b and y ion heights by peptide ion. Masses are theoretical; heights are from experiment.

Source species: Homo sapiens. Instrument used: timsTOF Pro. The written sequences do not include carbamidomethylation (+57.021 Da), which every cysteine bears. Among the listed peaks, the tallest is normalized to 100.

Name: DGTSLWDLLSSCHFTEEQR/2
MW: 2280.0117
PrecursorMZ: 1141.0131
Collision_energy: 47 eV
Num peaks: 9
474.219 40 b5
561.263 26 y4
662.310 100 y5
888.410 13 b8
946.438 30 y7
1001.494 34 b9
1106.468 29 y8
1193.500 58 y9
1280.532 12 y10

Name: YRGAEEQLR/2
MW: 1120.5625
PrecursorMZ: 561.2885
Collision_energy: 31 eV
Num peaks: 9
320.172 88 b2
416.262 53 y3
545.304 33 y4
577.273 100 b5
674.347 40 y5
706.315 55 b6
745.384 52 y6
802.405 36 y7
834.374 71 b7

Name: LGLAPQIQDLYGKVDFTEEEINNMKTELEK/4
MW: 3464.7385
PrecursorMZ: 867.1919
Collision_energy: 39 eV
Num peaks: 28
276.155 29 y2
284.197 100 b3
355.234 36 b4
389.239 30 y3
452.287 22 b5
518.282 51 y4
580.345 16 b6
610.321 15 y10^2+
619.330 25 y5
693.429 15 b7
739.364 50 y12^2+
747.425 30 y6
854.409 30 y14^2+
878.465 29 y7
927.943 51 y15^2+
936.515 17 b9
985.457 25 y16^2+
992.508 13 y8
1049.599 17 b10
1099.038 22 y18^2+
1127.549 33 y19^2+
1209.081 17 y20^2+
1219.635 19 y10
1265.623 11 y21^2+
1323.136 24 y22^2+
1387.166 6 y23^2+
1443.708 23 y24^2+
1507.737 22 y25^2+

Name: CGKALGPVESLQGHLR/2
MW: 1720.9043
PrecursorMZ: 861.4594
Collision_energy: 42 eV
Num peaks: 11
530.276 13 b5
587.297 43 b6
610.342 51 y5
723.426 91 y6
783.418 43 b8
810.458 100 y7
912.461 25 b9
999.493 34 b10
1112.577 30 b11
1192.643 66 y11
1547.800 33 b15

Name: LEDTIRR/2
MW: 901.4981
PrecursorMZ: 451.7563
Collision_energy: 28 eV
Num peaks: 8
243.134 95 b2
331.220 54 y2
358.161 29 b3
459.209 66 b4
545.352 40 y4
660.379 100 y5
728.394 42 b6
789.421 71 y6

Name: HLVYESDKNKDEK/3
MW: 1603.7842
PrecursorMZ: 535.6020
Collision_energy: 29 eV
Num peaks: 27
251.150 74 b2
276.155 25 y2
350.219 65 b3
365.182 17 b6^2+
381.211 32 y6^2+
391.182 43 y3
482.241 58 y8^2+
486.743 23 b8^2+
513.282 64 b4
519.277 35 y4
543.764 15 b9^2+
546.762 21 y9^2+
628.294 57 y10^2+
633.320 83 y5
642.325 27 b5
665.325 100 b11^2+
677.828 39 y11^2+
729.357 15 b6
729.847 71 b12^2+
734.370 47 y12^2+
761.415 7 y6
844.384 11 b7
876.442 21 y7
963.474 21 y8
972.479 9 b8
1092.517 40 y9
1255.580 18 y10

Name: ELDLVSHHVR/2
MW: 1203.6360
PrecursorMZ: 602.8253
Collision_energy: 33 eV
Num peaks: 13
274.187 21 y2
358.161 29 b3
411.246 57 y3
471.245 38 b4
548.305 50 y4
635.337 100 y5
657.345 20 b6
734.406 28 y6
794.404 21 b7
847.490 27 y7
931.463 24 b8
962.517 46 y8
1030.532 31 b9

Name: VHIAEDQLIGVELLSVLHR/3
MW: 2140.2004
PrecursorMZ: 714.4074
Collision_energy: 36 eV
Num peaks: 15
312.178 29 y2
362.727 65 y6^2+
397.196 38 b7^2+
421.256 9 b4
524.330 21 y4
538.790 59 b10^2+
611.362 40 y5
665.325 37 b6
724.446 50 y6
793.384 24 b7
837.531 40 y7
906.468 100 b8
1076.573 50 b10
1122.663 10 y10
1235.747 49 y11

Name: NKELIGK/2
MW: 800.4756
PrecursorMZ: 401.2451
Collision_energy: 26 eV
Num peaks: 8
204.134 42 y2
243.145 69 b2
317.218 84 y3
372.188 69 b3
430.302 57 y4
485.272 36 b4
559.345 58 y5
687.440 100 y6